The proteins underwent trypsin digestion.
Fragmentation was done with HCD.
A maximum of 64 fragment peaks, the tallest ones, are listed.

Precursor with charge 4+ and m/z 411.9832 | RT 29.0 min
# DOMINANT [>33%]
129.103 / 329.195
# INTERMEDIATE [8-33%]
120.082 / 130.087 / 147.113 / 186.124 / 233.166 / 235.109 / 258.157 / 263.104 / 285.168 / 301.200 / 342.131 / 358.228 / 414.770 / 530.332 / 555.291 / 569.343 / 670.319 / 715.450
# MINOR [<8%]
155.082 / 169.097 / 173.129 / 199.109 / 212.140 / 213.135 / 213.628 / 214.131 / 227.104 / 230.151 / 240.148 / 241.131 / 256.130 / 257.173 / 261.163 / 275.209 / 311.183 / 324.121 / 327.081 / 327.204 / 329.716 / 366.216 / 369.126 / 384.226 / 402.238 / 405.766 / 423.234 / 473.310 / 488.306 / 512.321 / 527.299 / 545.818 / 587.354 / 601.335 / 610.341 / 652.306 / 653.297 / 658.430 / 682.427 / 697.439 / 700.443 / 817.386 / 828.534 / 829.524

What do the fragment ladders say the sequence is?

The precursor m/z of 411.9832 at charge 4+ translates to a neutral mass of 1643.904 Da.

The y series goes from the C-terminus, and its starting value is water plus a proton (19.018):
y1 147.113: +128.095 = K
y2 275.209: +128.096 = K
y4 473.310: +198.101 = possibly P + T
y5 530.332: +57.022 = G
y6 658.430: +128.098 = K
y7 715.450: +57.020 = G
y8 828.534: +113.084 = L/I
The whole peptide (MH+) lies 816.38 above the last y ion, matching an unassigned stretch

b ions read from the N-terminal end; the starting point is a proton (1.007):
b2 258.157: +257.150 = possibly E + K, or R + T
b3 329.195: +71.038 = A
b5 555.291: +226.096 = possibly E + P
b6 670.319: +115.028 = D
b7 817.386: +147.067 = F

These steps get as far as [257.150]A[226.096]DFLGKG[198.101]KK, leaving the gaps open. L = Leu or Ile.

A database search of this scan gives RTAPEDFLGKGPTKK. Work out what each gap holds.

RT weighs 257.149, for the gap of 257.150.
PE weighs 226.095, for the gap of 226.096.
PT weighs 198.100, for the gap of 198.101.
Whole peptide: calculated 1643.900 Da, measured 1643.904.

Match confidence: 99%
Annotation:
mz,ion
120.082,F immonium
129.103,y1-H2O
130.087,y1-NH3
147.113,y1
155.082,int(GP)
169.097,int(AP)
186.124,int(GK)
199.109,int(PT)
212.140,int(TK-H2O)
213.628,b4^2+
227.104,int(PE)
230.151,int(TK)
233.166,int(FL-CO)
235.109,int(DF-CO)
240.148,b2-H2O
241.131,b2-NH3
256.130,int(GPT)
258.157,b2
261.163,int(FL)
263.104,int(DF)
275.209,y2
301.200,a3
311.183,b3-H2O
324.121,int(PED-H2O)
327.204,int(PTK)
329.195,b3
329.716,y6^2+
342.131,int(PED)
358.228,y7^2+
384.226,int(KGPT)
405.766,y8-H2O^2+
414.770,y8^2+
473.310,y4
488.306,y9^2+
512.321,y5-H2O
527.299,a5
530.332,y5
545.818,y10^2+
555.291,b5
601.335,y11-H2O^2+
610.341,y11^2+
652.306,b6-H2O
653.297,b6-NH3
658.430,y6
670.319,b6
697.439,y7-H2O
715.450,y7
817.386,b7
828.534,y8